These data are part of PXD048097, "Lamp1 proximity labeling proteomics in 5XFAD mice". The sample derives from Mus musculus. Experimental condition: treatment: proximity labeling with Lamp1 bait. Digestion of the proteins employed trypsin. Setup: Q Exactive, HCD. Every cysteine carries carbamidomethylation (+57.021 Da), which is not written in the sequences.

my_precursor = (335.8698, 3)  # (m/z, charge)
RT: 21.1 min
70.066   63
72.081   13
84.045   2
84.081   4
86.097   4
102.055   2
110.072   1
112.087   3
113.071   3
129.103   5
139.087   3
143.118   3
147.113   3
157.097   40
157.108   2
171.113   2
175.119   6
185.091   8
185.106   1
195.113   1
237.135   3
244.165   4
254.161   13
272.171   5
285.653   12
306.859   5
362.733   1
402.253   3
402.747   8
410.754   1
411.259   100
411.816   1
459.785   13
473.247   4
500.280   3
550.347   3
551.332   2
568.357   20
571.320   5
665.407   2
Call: SPPRPAKPR
Confidence: 99%
Other contenders: none in contention
Elemental formula: C44H76N16O11
Mass error: -0.4 ppm
Share of listed intensity explained: 78%
Source protein: Myelin-associated oligodendrocyte basic protein (Mobp, Q9D2P8)
Position in protein: 107-115
Species: Mus musculus
Stretches of unproven order: P5-K7
Peak assignments:
70.066,imm. P
84.081,imm. K-NH3
112.087,imm. R-NH3
157.097,a2
157.108,y1-H2O
175.119,y1
185.091,b2
195.113,internal PP
254.161,y2-H2O
272.171,y2
306.859,y8+++
362.733,y6++
402.747,y7-NH3++
411.259,y7++
459.785,y8++
550.347,internal PRPAK
551.332,y5-NH3
568.357,y5